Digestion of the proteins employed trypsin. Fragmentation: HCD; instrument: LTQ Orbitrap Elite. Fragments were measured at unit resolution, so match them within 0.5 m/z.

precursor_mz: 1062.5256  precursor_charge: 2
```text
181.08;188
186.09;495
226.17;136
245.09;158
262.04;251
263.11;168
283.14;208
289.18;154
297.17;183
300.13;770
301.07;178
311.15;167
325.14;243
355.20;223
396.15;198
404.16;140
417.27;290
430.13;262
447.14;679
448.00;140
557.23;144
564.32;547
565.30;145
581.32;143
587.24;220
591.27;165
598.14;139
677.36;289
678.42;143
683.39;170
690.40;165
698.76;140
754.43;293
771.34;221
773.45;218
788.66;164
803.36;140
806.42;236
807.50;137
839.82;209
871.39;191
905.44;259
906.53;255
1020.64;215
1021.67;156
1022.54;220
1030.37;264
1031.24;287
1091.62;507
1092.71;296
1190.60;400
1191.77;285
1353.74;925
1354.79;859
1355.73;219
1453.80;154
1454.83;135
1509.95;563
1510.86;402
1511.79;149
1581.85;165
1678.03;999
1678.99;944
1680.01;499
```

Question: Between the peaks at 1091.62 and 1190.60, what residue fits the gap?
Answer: The gap is 98.98, which matches valine (V), residue mass 99.07.

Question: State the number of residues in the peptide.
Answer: Peptide length = 21 residues.

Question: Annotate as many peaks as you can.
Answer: 289.18 y3 +AAK, 417.27 y5 +GA, 564.32 y6 +F, 677.36 y7 +L, 806.42 y8 +E, 905.44 y9 +V, 1020.64 y10 +D, 1091.62 y11 +A, 1190.60 y12 +V, 1353.74 y13 +Y, 1509.95 y15 +GV, 1678.03 y17 +PA, 186.09 b2 +AN, 300.13 b3 +N, 447.14 b4 +M[Oxidation], 771.34 b8, 283.14 b3-NH3, 430.13 b4-NH3, 598.14 b6-NH3, 754.43 b8-NH3, 587.24 a6, 448.00 b4 M+1, 565.30 y6 M+1, 678.42 y7 M+1, 807.50 y8 M+1, 1021.67 y10 M+1, 1092.71 y11 M+1, 1191.77 y12 M+1, 1354.79 y13 M+1, 1510.86 y15 M+1, 1678.99 y17 M+1

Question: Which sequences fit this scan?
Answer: ANNM[Oxidation]PAGVYVADVELFGAAAK
P(correct): 99%
Not ruled out: none

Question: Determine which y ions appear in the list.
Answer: y3, y5, y6, y7, y8, y9, y10, y11, y12, y13, y15 and y17.